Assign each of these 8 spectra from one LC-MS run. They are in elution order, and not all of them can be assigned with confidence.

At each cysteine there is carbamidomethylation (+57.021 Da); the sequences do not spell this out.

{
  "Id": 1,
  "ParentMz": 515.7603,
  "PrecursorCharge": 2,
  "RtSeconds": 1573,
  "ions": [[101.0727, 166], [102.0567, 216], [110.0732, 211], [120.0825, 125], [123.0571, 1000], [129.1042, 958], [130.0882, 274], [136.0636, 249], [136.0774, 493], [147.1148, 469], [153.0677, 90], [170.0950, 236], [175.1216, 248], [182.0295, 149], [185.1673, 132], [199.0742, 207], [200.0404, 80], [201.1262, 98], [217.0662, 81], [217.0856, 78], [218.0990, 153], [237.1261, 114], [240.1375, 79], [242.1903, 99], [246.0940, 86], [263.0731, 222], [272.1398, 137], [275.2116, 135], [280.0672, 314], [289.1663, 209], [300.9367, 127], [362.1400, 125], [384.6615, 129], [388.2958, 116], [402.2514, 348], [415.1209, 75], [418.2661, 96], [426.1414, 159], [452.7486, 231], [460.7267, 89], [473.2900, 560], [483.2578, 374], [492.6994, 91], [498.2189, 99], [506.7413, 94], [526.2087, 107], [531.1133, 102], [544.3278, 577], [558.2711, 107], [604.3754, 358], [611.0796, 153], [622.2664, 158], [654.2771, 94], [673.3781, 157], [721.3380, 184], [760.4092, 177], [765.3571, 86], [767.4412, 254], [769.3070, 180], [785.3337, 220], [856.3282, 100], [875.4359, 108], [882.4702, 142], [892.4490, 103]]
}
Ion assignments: 102.06 -> immonium E, 129.10 -> y1-H2O, 130.09 -> y1-NH3, 136.08 -> immonium Y, 147.11 -> y1, 199.07 -> b2-CH4SO, 263.07 -> b2, 275.21 -> y2, 362.14 -> b3-CH4SO, 388.30 -> y3, 426.14 -> b3, 483.26 -> p-CH4SO^2, 506.74 -> p-NH3^2, 604.38 -> y5, 767.44 -> y6, 882.47 -> y7
Likeliest peptide: M[+15.9949]DYSELKK as its M+1 isotope (almost certain)

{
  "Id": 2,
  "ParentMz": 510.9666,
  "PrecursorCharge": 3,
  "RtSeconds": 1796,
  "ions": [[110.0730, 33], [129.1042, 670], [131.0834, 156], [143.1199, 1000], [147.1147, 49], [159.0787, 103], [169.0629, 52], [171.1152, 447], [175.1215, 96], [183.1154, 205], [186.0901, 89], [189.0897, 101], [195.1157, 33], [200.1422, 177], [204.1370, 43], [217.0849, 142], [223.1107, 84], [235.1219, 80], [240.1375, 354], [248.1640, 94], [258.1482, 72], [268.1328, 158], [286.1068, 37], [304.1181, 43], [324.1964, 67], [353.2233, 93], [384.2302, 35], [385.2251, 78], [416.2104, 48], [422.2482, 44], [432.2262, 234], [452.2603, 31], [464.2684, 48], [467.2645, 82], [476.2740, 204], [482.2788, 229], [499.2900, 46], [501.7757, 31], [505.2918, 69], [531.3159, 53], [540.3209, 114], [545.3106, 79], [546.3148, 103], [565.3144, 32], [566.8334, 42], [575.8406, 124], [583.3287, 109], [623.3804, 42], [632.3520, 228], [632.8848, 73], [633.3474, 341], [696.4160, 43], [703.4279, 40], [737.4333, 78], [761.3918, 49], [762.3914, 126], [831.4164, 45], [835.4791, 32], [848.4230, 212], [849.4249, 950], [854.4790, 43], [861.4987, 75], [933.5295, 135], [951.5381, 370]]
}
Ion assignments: 110.07 -> immonium H, 129.10 -> y1-H2O, 147.11 -> y1, 169.06 -> b2, 240.14 -> a3, 248.16 -> y2, 268.13 -> b3, 324.20 -> int(Q[-17.0265]VL), 384.23 -> int(KPGT), 385.23 -> y3, 452.26 -> b5, 464.27 -> y4-H2O, 467.26 -> y9-H2O^2, 476.27 -> y9^2, 482.28 -> y4, 505.29 -> p-NH3^3, 531.32 -> y10-H2O^2, 540.32 -> y10^2, 565.31 -> y5-H2O, 566.83 -> y11-H2O^2, 575.84 -> y11^2, 583.33 -> y5, 623.38 -> y12-H2O^2, 696.42 -> y6, 737.43 -> y14^2, 835.48 -> b9, 854.48 -> y8, 933.53 -> y9-H2O, 951.54 -> y9
Likeliest peptide: GQ[-17.0265]VLAKPGTITPHTK (about even)

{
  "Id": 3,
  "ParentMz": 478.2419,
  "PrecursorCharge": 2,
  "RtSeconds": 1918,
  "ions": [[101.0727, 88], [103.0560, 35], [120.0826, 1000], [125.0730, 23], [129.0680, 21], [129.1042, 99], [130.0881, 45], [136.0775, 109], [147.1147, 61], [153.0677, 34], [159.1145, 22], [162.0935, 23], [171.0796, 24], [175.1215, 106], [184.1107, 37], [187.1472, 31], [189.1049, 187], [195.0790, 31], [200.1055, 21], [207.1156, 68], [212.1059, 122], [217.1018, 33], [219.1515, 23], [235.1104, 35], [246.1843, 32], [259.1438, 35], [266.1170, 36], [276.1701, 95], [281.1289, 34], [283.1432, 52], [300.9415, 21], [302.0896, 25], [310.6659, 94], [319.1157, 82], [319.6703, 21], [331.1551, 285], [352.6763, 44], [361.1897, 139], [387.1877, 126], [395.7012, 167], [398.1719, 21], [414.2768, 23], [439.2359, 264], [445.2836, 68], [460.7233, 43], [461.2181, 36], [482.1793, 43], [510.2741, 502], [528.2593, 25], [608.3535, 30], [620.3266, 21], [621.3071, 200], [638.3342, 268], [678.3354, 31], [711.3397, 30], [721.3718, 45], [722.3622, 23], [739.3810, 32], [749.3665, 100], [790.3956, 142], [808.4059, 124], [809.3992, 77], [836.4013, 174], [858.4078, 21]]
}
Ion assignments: 101.07 -> immonium Q, 120.08 -> immonium F, 136.08 -> immonium Y, 153.07 -> int(ST[-18.0106]-H2O), 171.08 -> int(ST[-18.0106]), 175.12 -> y1, 184.11 -> int(T[-18.0106]Q-CO), 200.11 -> int(QA), 207.12 -> a2, 212.11 -> int(T[-18.0106]Q), 217.10 -> b2-H2O, 235.11 -> b2, 259.14 -> y2-NH3, 276.17 -> y2, 283.14 -> int(T[-18.0106]QA), 310.67 -> y5-H2O^2, 319.67 -> y5^2, 352.68 -> y6-NH3^2, 361.19 -> y6^2, 395.70 -> y7-H2O^2, 439.24 -> y3, 510.27 -> y4, 620.33 -> y5-H2O, 621.31 -> y5-NH3, 638.33 -> y5, 721.37 -> y6, 790.40 -> y7-H2O, 808.41 -> y7
Likeliest peptide: FST[-18.0106]QAYTR (more likely than not); alternatively FS[-18.0106]TQAYTR (less likely)

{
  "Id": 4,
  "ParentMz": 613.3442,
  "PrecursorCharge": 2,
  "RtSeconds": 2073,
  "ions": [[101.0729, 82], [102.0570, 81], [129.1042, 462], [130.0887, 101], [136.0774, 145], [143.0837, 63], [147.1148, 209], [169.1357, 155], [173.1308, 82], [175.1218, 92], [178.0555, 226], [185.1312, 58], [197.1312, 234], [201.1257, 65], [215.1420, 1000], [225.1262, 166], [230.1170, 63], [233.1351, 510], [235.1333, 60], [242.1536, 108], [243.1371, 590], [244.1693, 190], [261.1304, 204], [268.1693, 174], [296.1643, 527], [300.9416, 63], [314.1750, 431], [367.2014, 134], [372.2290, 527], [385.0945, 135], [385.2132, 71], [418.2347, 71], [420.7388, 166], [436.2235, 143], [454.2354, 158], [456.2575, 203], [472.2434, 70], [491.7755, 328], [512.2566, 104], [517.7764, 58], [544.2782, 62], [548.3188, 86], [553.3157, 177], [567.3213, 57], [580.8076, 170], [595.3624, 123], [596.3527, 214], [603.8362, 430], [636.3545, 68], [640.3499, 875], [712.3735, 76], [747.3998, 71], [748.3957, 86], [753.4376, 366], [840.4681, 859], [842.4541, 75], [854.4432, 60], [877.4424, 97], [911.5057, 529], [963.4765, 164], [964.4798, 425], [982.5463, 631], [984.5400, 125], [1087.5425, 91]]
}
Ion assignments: 102.06 -> a1, 129.10 -> y1-H2O, 130.09 -> y1-NH3, 136.08 -> immonium Y, 143.08 -> int(AA), 147.11 -> y1, 173.13 -> int(SI-CO), 185.13 -> int(LA), 201.13 -> int(SI), 215.14 -> a2, 225.13 -> b2-H2O, 230.12 -> int(AAS), 243.14 -> b2, 296.16 -> b3-H2O, 314.18 -> b3, 367.20 -> b4-H2O, 385.21 -> b4, 420.74 -> y7^2, 454.24 -> b5-H2O, 456.26 -> y8^2, 472.24 -> b5, 491.78 -> y9^2, 548.32 -> y10^2, 553.32 -> y4, 567.32 -> b6-H2O, 603.84 -> p-H2O^2, 640.35 -> y5, 753.44 -> y6, 840.47 -> y7, 911.51 -> y8, 982.55 -> y9
Likeliest peptide: ELAASISSYRK as its M+1 isotope (almost certain)

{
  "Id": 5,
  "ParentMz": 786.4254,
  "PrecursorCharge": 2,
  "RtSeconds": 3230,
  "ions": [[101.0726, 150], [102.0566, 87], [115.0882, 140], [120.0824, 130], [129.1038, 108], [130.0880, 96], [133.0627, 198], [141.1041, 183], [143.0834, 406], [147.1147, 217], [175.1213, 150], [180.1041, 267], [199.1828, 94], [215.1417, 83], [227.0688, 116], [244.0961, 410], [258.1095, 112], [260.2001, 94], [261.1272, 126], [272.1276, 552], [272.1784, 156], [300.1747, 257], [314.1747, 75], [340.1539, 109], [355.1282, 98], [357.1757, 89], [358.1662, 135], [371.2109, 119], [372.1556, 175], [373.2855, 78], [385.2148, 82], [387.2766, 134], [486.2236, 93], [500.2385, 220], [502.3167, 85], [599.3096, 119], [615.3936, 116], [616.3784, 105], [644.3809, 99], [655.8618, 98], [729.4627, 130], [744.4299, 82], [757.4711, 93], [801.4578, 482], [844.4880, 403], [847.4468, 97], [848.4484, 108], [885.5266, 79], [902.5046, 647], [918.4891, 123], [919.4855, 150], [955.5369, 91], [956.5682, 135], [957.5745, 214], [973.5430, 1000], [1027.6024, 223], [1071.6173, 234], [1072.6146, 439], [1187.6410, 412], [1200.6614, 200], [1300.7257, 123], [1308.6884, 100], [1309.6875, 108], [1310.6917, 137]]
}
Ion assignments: 102.06 -> immonium E, 115.09 -> a2, 143.08 -> b2, 175.12 -> y1, 272.13 -> b3, 314.17 -> int(AEL), 340.15 -> int(ELD-H2O), 358.17 -> int(ELD), 385.21 -> b4, 387.28 -> y3, 500.24 -> b5, 599.31 -> b6, 615.39 -> y5, 744.43 -> y6, 801.46 -> y7, 902.50 -> y8, 955.54 -> y9-H2O, 973.54 -> y9, 1072.61 -> y10, 1187.64 -> y11, 1300.73 -> y12
Likeliest peptide: AAELDVATGELDIVR (almost certain)

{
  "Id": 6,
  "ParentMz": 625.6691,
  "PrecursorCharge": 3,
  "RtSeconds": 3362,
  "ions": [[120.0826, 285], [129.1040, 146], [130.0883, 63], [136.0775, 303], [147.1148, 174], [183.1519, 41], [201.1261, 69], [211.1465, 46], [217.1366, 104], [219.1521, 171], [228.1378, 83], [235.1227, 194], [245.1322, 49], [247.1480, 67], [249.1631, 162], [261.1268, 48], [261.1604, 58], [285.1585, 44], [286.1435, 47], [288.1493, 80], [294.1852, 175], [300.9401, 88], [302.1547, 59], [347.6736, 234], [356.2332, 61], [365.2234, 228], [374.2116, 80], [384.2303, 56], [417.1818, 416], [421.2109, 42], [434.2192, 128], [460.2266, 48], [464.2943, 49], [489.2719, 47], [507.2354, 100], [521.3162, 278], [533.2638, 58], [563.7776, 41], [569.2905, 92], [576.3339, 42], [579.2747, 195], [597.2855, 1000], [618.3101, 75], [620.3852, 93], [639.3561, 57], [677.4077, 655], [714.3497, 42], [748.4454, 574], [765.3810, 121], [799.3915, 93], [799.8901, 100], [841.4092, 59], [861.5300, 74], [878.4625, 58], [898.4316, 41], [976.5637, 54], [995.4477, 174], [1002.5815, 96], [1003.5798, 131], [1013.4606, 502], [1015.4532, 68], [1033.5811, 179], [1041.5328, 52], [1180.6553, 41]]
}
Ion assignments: 120.08 -> immonium F, 129.10 -> y1-H2O, 130.09 -> y1-NH3, 136.08 -> immonium Y, 147.11 -> y1, 217.14 -> int(PF-CO), 228.14 -> int(AGV), 235.12 -> b2, 245.13 -> int(PF), 261.13 -> int(YP), 261.16 -> y5^2, 285.16 -> int(AGVG), 286.14 -> int(GDL), 288.15 -> b3-H2O, 294.19 -> y2, 302.15 -> int(PFG), 347.67 -> b7^2, 365.22 -> y3, 417.18 -> int(PFGD), 421.21 -> b8^2, 434.22 -> b5, 460.23 -> int(PAGAY), 464.29 -> y4, 507.24 -> b10^2, 521.32 -> y5, 563.78 -> b11^2, 569.29 -> a6, 579.27 -> b6-H2O, 597.29 -> b6, 620.39 -> y6, 639.36 -> y13^2, 677.41 -> y7, 748.45 -> y8, 841.41 -> b8, 861.53 -> y9, 898.43 -> b9, 976.56 -> y10, 995.45 -> b10-H2O, 1013.46 -> b10, 1033.58 -> y11, 1180.66 -> y12
Likeliest peptide: HPAGAYPFGDLAGVGVAFK as its M+1 isotope (almost certain)

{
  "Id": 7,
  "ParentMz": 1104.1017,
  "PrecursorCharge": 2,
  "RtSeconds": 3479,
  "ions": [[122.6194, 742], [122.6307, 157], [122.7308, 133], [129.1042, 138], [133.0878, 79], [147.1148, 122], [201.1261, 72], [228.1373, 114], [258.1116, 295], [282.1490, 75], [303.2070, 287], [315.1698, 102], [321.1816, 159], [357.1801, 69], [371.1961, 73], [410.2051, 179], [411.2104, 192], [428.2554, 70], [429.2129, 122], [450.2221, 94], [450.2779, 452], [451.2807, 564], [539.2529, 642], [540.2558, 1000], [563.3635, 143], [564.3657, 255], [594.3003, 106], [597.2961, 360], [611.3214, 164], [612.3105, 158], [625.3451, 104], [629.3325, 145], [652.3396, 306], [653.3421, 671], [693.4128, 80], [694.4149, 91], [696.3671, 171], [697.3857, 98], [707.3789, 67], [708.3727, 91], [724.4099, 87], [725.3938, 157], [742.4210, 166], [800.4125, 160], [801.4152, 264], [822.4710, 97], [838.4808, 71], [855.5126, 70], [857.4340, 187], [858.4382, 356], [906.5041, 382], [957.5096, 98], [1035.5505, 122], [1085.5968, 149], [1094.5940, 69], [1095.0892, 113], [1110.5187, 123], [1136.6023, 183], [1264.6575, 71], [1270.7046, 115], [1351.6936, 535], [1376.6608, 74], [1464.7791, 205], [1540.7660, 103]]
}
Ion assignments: 129.10 -> y1-H2O, 147.11 -> y1, 201.13 -> b2, 315.17 -> int(SLN), 321.18 -> y3, 428.26 -> b4, 429.21 -> int(LNSN), 450.22 -> y4, 597.30 -> y5, 611.32 -> b6-H2O, 612.31 -> b6-NH3, 629.33 -> b6, 696.37 -> y6, 724.41 -> b7-H2O, 725.39 -> b7-NH3, 742.42 -> b7, 838.48 -> b8-NH3, 855.51 -> b8, 906.50 -> y8, 1035.55 -> y9, 1094.59 -> p-H2O^2, 1095.09 -> p-NH3^2, 1136.60 -> y10, 1264.66 -> y11, 1351.69 -> y12, 1464.78 -> y13
Likeliest peptide: ISLNSNLISQTEPIVFESSK as its M+1 isotope (almost certain)

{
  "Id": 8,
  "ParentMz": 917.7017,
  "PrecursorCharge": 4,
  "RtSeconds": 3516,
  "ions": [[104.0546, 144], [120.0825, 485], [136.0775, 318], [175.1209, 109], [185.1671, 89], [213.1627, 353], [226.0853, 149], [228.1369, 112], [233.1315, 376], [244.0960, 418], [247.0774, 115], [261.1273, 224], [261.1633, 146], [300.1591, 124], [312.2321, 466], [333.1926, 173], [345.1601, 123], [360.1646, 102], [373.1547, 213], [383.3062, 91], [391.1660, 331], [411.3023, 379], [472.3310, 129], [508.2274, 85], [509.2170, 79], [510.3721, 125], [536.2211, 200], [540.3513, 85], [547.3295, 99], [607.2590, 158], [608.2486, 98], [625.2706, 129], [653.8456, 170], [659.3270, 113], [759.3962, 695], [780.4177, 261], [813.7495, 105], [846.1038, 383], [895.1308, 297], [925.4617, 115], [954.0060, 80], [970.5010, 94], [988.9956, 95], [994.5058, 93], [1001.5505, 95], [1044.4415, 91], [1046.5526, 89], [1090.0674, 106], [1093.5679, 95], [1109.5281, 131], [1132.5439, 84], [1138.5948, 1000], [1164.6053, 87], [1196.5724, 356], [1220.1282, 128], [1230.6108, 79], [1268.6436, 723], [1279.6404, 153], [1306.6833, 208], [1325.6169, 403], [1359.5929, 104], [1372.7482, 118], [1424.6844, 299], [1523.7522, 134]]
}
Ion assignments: 104.05 -> immonium M, 120.08 -> immonium F, 136.08 -> immonium Y, 175.12 -> y1, 226.09 -> b2-H2O, 233.13 -> int(PY-CO), 244.10 -> b2, 247.08 -> int(DM), 261.13 -> int(PY), 300.16 -> int(ALD), 360.16 -> int(LDM), 373.15 -> b3-H2O, 391.17 -> b3, 472.33 -> y4, 536.22 -> b4-H2O, 607.26 -> b5-H2O, 608.25 -> b5-NH3, 625.27 -> b5, 653.85 -> y12^2, 759.40 -> y22^3, 813.75 -> y23^3, 846.10 -> y24^3, 895.13 -> y25^3, 954.01 -> y18^2, 1046.55 -> y20^2, 1090.07 -> y21^2, 1138.59 -> y22^2, 1220.13 -> y23^2, 1268.64 -> y24^2, 1306.68 -> y12
Likeliest peptide: ENFYALDMFPYPSGQGLHVGHPEGYTATDILAR as its M+1 isotope (highly likely)

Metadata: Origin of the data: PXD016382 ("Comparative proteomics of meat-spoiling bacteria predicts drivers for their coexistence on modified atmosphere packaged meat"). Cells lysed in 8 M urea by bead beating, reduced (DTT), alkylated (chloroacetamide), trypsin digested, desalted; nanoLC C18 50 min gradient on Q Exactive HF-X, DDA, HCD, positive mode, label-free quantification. The sample: material: bacterial cells; medium: meat simulation medium; time: exponential growth phase. The proteins were cleaved with trypsin. Mass spectrometer Q Exactive HF-X, fragmentation HCD.